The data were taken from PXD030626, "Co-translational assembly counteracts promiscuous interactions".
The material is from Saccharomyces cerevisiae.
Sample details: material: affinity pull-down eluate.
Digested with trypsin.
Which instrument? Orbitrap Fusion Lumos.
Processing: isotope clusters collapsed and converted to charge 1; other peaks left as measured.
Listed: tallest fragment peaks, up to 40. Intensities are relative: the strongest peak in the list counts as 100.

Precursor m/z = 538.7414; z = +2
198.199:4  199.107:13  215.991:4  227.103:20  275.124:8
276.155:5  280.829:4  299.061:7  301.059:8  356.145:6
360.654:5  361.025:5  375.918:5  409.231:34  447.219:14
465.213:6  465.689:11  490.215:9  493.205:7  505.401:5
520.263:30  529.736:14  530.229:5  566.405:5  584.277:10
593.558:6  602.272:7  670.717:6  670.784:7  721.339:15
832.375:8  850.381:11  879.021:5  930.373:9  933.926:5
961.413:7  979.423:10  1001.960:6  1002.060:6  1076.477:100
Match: PEEHHGNEK, probability 99%
Modifications: none; Precursor error: -0.0 ppm; Share of listed intensity explained: 60%; Bond coverage: 7 of 8; Source protein: ARF guanine-nucleotide exchange factor 2 (GEA2, P39993); Species: Saccharomyces cerevisiae; Neutral mass: 1075.468 Da; Termini: one end was not made by the enzyme
Peak annotations:
199.107 → a2+
227.103 → b2+
276.155 → y2+
356.145 → b3+
447.219 → y4+
465.689 → b8++
490.215 → y8++
493.205 → b4+
529.736 → precursor-H2O++
530.229 → precursor-NH3++
584.277 → y5+
721.339 → y6+
832.375 → y7-H2O+
850.381 → y7+
930.373 → b8+
961.413 → y8-H2O+
979.423 → y8+
1076.477 → precursor+